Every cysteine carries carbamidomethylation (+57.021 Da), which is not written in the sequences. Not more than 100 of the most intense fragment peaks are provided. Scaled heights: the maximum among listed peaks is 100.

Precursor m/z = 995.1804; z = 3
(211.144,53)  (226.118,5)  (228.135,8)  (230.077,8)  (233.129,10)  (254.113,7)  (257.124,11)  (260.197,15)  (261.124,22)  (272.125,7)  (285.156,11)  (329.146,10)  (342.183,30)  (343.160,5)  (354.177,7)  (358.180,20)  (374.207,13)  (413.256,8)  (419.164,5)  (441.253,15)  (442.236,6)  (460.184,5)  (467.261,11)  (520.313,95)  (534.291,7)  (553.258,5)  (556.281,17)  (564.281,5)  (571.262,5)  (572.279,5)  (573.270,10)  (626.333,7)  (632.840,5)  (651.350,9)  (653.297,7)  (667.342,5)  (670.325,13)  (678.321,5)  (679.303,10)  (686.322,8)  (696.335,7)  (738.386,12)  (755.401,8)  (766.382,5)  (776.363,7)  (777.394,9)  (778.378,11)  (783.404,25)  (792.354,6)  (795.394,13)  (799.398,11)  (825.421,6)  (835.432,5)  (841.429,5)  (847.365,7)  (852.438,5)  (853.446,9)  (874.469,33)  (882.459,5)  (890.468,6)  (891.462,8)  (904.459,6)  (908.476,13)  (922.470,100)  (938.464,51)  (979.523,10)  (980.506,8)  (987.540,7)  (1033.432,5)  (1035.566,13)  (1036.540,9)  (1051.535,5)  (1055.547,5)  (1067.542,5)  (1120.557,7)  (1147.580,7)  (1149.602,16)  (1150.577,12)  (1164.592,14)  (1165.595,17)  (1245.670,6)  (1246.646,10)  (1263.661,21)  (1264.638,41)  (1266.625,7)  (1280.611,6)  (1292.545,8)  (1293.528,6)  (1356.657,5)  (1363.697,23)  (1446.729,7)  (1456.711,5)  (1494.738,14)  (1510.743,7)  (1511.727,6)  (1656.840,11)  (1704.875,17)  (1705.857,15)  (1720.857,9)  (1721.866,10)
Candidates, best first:
- GAGPALNDVLAGQVPIM[Oxidation]VDNLPSSMPYIK (99%)
Calculated monoisotopic mass: 2982.5195 Da
Error: -0.0 ppm
Species: Cupriavidus metallidurans
Order not shown by the fragments: G1-A5, N7-D8, P15-I16, P26-Y27, I28-K29
Peak labels:
m/z 211.144: int PI
m/z 226.118: int AGP
m/z 228.135: int LN
m/z 230.077: int ND
m/z 233.129: int PY-CO
m/z 254.113: int PSS-H2O
m/z 257.124: int AGQ
m/z 260.197: y2
m/z 261.124: int PY
m/z 272.125: int PSS
m/z 285.156: int GQV
m/z 329.146: int NDV
m/z 343.160: int LND
m/z 354.177: b5
m/z 358.180: int PIM[Oxidation]
m/z 374.207: int PYI
m/z 467.261: b6
m/z 520.313: y4
m/z 564.281: b7-NH3
m/z 572.279: int PIM[Oxidation]VD
m/z 651.350: y5
m/z 678.321: b8-H2O
m/z 679.303: b8-NH3
m/z 686.322: int PIM[Oxidation]VDN
m/z 696.335: b8
m/z 738.386: y6
m/z 777.394: b9-H2O
m/z 778.378: b9-NH3
m/z 795.394: b9
m/z 825.421: y7
m/z 852.438: y15-NH3++
m/z 890.468: b10-H2O
m/z 891.462: b10-NH3
m/z 904.459: y8-H2O
m/z 908.476: b10
m/z 922.470: y8
m/z 979.523: b11
m/z 1035.566: y9
m/z 1036.540: b12
m/z 1147.580: b13-NH3
m/z 1149.602: y10
m/z 1164.592: b13
m/z 1165.595: b13 M+1
m/z 1245.670: b14-H2O
m/z 1246.646: b14-NH3
m/z 1263.661: b14
m/z 1264.638: y11
m/z 1363.697: y12
m/z 1446.729: y13-CH4SO
m/z 1510.743: y13
m/z 1720.857: y15
m/z 1721.866: y15 M+1

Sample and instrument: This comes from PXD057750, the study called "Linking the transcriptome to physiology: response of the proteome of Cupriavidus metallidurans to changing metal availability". The specimen is from Cupriavidus metallidurans CH34. Sample details: medium: Tris-buffered mineral salt medium with sodium gluconate. Digestion was done with trypsin. The peptide ions were fragmented by HCD; the mass spectrometer was Orbitrap Exploris 480.